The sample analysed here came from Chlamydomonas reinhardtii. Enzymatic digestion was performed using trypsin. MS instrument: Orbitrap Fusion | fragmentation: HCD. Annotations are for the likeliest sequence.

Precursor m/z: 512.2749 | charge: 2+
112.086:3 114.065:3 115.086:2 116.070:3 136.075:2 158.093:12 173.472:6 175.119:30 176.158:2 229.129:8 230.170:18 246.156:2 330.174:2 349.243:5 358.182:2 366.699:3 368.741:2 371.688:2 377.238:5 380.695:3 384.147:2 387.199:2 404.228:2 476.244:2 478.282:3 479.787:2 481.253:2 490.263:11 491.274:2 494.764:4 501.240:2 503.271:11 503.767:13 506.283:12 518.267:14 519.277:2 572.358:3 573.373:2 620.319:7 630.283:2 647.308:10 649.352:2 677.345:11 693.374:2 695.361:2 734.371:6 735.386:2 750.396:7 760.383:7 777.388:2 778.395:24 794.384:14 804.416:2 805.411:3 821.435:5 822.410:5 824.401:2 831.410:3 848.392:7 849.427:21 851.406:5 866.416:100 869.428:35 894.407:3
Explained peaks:
R-NH3 immonium: 112.086
y1-NH3: 158.093
y1: 175.119
y2-NH3: 229.129
tag ion: 230.170
y2: 246.156
y3-NH3: 330.174
a1: 349.243
b1: 377.238
y4-NH3: 387.199
y4: 404.228
a2: 478.282
y5-NH3: 501.240
precursor-H2O^2: 503.271
precursor-NH3^2: 503.767
b2: 506.283
y5: 518.267
b3: 620.319
y6-NH3: 630.283
y6: 647.308
a4: 649.352
b4: 677.345
a5: 750.396
b5-H2O: 760.383
b5: 778.395
a6: 821.435
b6-H2O: 831.410
b6: 849.427
Call: [TMT6plex]-FENGTAR
Estimated confidence: very high
Also possible: none
Mods: a TMT 6/10/11-plex tag on the N-terminus
Elemental formula: C41[13C]4H71N12[15N]O14
Monoisotopic mass: 1022.5348 Da
Mass error: +0.4 ppm
Explained intensity: 50%
Bonds covered: 6 of 6
From protein: Uncharacterized protein (CHLRE_13g571500v5, A8HSH7)
Location: 133-139
Observed mass: 1022.535 Da
Residues whose order the peaks leave open: none